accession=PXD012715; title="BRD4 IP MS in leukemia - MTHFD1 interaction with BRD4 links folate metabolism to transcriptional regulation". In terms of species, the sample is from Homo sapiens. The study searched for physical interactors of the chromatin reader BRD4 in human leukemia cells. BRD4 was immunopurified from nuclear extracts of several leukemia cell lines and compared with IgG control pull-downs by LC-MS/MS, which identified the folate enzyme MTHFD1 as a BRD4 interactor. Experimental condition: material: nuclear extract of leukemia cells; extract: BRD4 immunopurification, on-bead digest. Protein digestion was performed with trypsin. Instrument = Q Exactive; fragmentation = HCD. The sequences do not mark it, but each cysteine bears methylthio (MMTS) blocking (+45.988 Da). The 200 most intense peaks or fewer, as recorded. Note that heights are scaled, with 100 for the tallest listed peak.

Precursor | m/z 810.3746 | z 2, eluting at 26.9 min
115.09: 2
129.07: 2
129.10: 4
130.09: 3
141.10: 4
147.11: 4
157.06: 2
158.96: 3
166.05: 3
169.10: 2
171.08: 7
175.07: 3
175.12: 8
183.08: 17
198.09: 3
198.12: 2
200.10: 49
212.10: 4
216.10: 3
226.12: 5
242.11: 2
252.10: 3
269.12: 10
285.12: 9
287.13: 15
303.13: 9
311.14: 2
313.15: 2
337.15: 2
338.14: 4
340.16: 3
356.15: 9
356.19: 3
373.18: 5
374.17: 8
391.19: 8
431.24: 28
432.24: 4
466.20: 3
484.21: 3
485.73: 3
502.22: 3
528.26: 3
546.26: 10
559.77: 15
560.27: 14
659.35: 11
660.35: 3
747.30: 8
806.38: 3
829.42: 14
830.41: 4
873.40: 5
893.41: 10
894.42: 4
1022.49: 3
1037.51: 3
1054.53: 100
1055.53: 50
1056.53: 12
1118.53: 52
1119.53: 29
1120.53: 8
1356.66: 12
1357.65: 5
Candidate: AQSSQPQSM[+15.9949]LDQQR
Confidence in the match: 0.99
Molecular formula: C63H106N22O26S
Monoisotopic mass: 1618.7369 Da
Mass error: -1.4 ppm
Bond coverage: 10 of 13
Protein: Bromodomain-containing protein 4 (BRD4, O60885)
Protein's organism: Homo sapiens
Measured neutral mass: 1618.735 Da
Specificity: one end was not made by the enzyme
Assignments: 157.06 internal SS-H2O, 175.07 internal SS, 175.12 y1+, 183.08 b2-NH3+, 198.09 internal QS-H2O, 198.12 internal QP-CO, 200.10 b2+, 216.10 internal QS, 226.12 internal QP, 269.12 b3-H2O+, 285.12 internal QSS-H2O, 287.13 b3+, 303.13 internal QSS, 313.15 internal SQP, 356.15 b4-H2O+, 374.17 b4+, 431.24 y3+, 432.24 y3+ isotope, 484.21 b5-H2O+, 502.22 b5+, 546.26 y4+, 559.77 y9++, 560.27 y9++ isotope, 659.35 y5+, 806.38 y6+, 829.42 y7-CH4SO+, 893.41 y7+, 894.42 y7+ isotope, 1054.53 y9-CH4SO+, 1055.53 y9-CH4SO+ isotope, 1056.53 y9-CH4SO+ 2nd isotope, 1118.53 y9+, 1119.53 y9+ isotope, 1120.53 y9+ 2nd isotope